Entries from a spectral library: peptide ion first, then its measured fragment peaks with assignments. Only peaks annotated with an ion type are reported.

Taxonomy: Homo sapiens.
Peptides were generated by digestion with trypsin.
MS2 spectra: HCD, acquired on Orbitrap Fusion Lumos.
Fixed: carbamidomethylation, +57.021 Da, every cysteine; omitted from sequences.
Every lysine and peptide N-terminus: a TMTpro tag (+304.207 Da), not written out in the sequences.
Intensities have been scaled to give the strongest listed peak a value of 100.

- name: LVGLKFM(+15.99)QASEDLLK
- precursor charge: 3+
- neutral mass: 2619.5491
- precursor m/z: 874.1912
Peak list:
852.858;100.0 precursor-CH4SO^3
451.320;49.2 y1
418.299;34.2 b1
1008.589;21.9 y6
677.489;20.7 y3
517.367;18.1 b2
305.214;17.4 cleaved tag
564.404;13.1 y2
972.542;12.3 b12^2
1079.625;10.6 y7
792.515;10.4 y4
1020.603;10.3 y13-CH4SO^2
560.390;10.1 b5^2
687.472;9.0 b4
921.557;8.9 y5
390.303;8.8 a1
633.924;7.7 b6^2
806.991;7.4 b9^2
1029.085;7.2 b13^2
771.473;7.0 b8^2
1437.788;6.6 y10-CH4SO
574.388;6.5 b3
120.081;5.9 imm F
1052.595;5.7 y13^2
1290.720;5.4 y9-CH4SO
1085.626;5.3 b14^2
868.185;5.2 precursor-H2O^3
1207.687;4.9 y8
915.026;4.3 b11^2
659.478;3.7 y3-H2O
546.393;3.5 a3
489.372;3.1 a2
707.444;3.1 b7^2
1119.776;2.8 b5
END
Estimated confidence: near certain, 99%

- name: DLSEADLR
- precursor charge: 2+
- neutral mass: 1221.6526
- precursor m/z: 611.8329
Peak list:
288.203;100.0 y2
935.463;38.0 b6
803.425;15.2 y7
175.119;12.4 y1
420.241;9.0 b1
749.400;6.8 b4
271.176;5.2 y2-NH3
474.266;4.5 y4
533.326;4.2 b2
820.436;3.7 b5
620.358;3.5 b3
158.092;2.2 y1-NH3
690.341;1.8 y6
602.347;1.7 b3-H2O
201.123;1.6 LS internal
917.454;1.5 b6-H2O
721.404;1.3 a4
602.828;1.2 precursor-H2O^2
305.214;1.1 cleaved tag
END
Estimated confidence: near certain, 99%

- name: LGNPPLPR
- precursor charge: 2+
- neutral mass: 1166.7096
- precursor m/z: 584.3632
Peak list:
589.363;100.0 b3
418.298;55.7 b1
579.360;44.5 y5
255.144;40.9 y2-NH3
562.333;33.1 y5-NH3
750.425;32.2 y7
305.214;23.5 cleaved tag
475.320;23.2 b2
272.171;21.8 y2
175.118;21.6 y1
896.552;19.8 b6
308.196;15.2 PPL internal
868.558;8.7 a6
686.416;8.5 b4
390.303;8.3 a1
561.370;7.6 a3
676.377;6.8 y6-NH3
693.402;6.0 y6
158.092;5.8 y1-NH3
482.309;5.2 y4
290.184;4.9 y5^2
END
Estimated confidence: near certain, 99%

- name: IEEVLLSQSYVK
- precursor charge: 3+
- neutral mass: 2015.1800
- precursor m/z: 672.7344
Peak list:
775.451;100.0 b4
888.535;93.1 b5
451.320;76.6 y1
550.388;61.5 y2
676.383;58.1 b3
800.483;36.6 y4
1001.620;29.6 b6
713.451;26.9 y3
136.075;12.0 imm Y
216.097;11.2 SQ internal
285.119;10.8 SQS-H2O internal
418.298;9.9 b1
1015.573;9.3 y6
547.340;6.9 b2
305.213;6.8 cleaved tag
303.129;6.8 SQS internal
1070.641;6.5 b7-H2O
1088.652;6.1 b7
911.514;5.9 y5-NH3
747.456;5.6 a4
1285.731;4.7 b9-H2O
928.541;4.5 y5
648.387;4.5 a3
455.770;3.8 y5-H2O^2
782.473;3.6 y4-H2O
860.539;3.5 a5
198.087;3.2 SQ-H2O internal
END
Estimated confidence: near certain, 99%